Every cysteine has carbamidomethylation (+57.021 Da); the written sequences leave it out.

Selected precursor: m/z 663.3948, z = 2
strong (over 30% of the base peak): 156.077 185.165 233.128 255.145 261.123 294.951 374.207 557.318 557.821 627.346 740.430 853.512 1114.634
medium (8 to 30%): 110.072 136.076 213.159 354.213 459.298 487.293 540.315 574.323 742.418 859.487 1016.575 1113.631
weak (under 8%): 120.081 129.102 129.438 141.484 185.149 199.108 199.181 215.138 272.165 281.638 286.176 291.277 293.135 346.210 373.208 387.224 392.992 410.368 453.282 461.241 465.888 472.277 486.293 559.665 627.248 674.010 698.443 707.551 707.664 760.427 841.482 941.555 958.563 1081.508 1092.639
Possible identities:
1) LVPYLLSSVVVH, probability 99%
Formula: C64H104N14O16
Theoretical neutral mass: 1324.7755 Da
Matched intensity: 82%
Peak identities:
mz,ion
110.072,immonium H
136.076,immonium Y
156.077,y1
185.165,a2
213.159,b2
233.128,int PY-CO
255.145,y2
261.123,int PY
286.176,int SVV
354.213,y3
373.208,int SSVV
374.207,int PYL
387.224,int LSSV
453.282,y4
487.293,int PYLL
540.315,y5
557.318,y10^2
557.821,y10^2 iso1
574.323,int PYLLS
627.346,y6
740.430,y7
853.512,y8
1016.575,y9
1113.631,y10

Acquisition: Species of origin: Homo sapiens. Fragmentation | HCD.